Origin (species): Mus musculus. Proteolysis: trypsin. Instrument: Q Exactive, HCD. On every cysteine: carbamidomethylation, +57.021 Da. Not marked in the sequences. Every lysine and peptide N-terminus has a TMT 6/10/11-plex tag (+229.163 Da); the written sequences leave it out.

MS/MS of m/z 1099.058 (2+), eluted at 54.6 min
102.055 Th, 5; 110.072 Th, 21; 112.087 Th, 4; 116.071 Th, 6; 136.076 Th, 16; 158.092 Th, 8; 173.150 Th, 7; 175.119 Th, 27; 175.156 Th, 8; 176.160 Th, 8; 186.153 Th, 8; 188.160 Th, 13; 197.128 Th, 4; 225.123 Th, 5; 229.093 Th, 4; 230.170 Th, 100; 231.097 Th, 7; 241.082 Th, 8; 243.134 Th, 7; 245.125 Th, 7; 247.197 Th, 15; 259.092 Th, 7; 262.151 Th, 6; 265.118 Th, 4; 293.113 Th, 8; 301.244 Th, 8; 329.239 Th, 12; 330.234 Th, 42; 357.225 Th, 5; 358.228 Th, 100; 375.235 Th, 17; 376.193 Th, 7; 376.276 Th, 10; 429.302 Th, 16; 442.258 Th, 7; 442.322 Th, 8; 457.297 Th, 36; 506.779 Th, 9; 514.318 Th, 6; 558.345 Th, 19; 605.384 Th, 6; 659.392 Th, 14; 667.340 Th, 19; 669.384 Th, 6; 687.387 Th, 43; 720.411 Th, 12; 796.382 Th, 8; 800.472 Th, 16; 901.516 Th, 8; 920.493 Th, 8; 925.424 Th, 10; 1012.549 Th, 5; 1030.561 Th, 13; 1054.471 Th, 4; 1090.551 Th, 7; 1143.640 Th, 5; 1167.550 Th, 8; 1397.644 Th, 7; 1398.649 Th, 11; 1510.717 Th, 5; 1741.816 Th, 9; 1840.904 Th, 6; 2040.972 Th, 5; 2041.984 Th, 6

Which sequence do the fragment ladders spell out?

The neutral mass is 2196.101 Da for the 2+ precursor at m/z 1099.058.

y fragments, read from the C-terminus, starting with one water and one proton (19.018):
y1 175.119: +156.101 = R
y2 262.151: +87.032 = S
y3 375.235: +113.084 = L/I
y5 667.340: +292.105 = possibly E + Y
y6 796.382: +129.042 = E
y7 925.424: +129.042 = E
y8 1054.471: +129.047 = E
y9 1167.550: +113.079 = L/I
y11 1397.644: +230.094 = possibly E + T, or M + V
y12 1510.717: +113.073 = L/I
What is left from the last y ion to MH+: 686.39 = residues not identified by this step

In the b series, reading runs from the N-terminus and begins at a proton (1.007):
b1 358.228: +357.221 = Q with the terminal +229.16
b2 457.297: +99.069 = V
b3 558.345: +101.048 = T
b4 687.387: +129.042 = E
b5 800.472: +113.085 = L/I
b6 901.516: +101.044 = T
b7 1030.561: +129.045 = E
b8 1143.640: +113.079 = L/I

So far the sequence reads QVTELTELEEE[292.105 Da]LSR, with masses in place of the unread parts. Each L may be isoleucine.

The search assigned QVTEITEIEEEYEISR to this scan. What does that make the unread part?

The gap of 292.105 is YE, calculated 292.106.
Total: 2196.100 Da calculated, 2196.101 Da from the precursor.

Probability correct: 0.99
Assigned peaks: imm(E) = 102.055, imm(R-NH3) = 112.087, imm(Y) = 136.076, y1-NH3 = 158.092, y1 = 175.119, internal EI-H2O = 225.123, tag ion = 230.170, internal TE = 231.097, internal EE-H2O = 241.082, internal EI = 243.134, y2-NH3 = 245.125, internal EE = 259.092, y2 = 262.151, internal EY-CO = 265.118, internal EY = 293.113, a1 = 330.234, y3-H2O = 357.225, b1 = 358.228, y3 = 375.235, a2 = 429.302, b2 = 457.297, b3 = 558.345, a4 = 659.392, y5 = 667.340, b4 = 687.387, y6 = 796.382, b5 = 800.472, b6 = 901.516, y7 = 925.424, b7-H2O = 1012.549, b7 = 1030.561, y8 = 1054.471, precursor-NH3++ = 1090.551, b8 = 1143.640, y9 = 1167.550, y11 = 1397.644, y11 13C = 1398.649, y12 = 1510.717